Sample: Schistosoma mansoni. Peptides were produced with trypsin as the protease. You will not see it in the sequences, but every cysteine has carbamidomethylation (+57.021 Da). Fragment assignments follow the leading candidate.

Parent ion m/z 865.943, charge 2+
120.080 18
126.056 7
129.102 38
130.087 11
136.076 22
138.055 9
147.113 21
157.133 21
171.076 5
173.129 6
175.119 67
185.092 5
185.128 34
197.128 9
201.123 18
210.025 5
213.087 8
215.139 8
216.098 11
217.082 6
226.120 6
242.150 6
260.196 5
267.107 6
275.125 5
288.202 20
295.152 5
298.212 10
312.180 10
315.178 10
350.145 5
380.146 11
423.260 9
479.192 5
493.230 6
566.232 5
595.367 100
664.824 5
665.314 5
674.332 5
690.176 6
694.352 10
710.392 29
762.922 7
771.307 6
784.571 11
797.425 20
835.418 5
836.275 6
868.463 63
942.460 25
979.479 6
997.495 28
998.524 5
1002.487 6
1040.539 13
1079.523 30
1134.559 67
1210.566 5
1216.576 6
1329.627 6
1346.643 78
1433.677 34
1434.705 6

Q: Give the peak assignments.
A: 175.12 (y1) | 312.18 (y2) | 595.37 (y5) | 710.39 (y6) | 797.43 (y7) | 868.46 (y8) | 1134.56 (y10) | 1346.64 (y12) | 1433.68 (y13) | 185.13 (b2) | 298.21 (b3) | 295.15 (y2-NH3) | 1329.63 (y12-NH3) | 664.82 (y12-H2O 2+) | 665.31 (y12-NH3 2+) | 157.13 (a2) | 173.13 (internal-LS-CO) | 185.09 (internal-SP) | 201.12 (internal-LS) | 213.09 (internal-PD) | 267.11 (internal-HE) | 350.15 (internal-PDH) | 479.19 (internal-PDHE)

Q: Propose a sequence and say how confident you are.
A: ALLSPDHEASN[Deamidated]GLIHR
How sure: firm
Runners-up: none close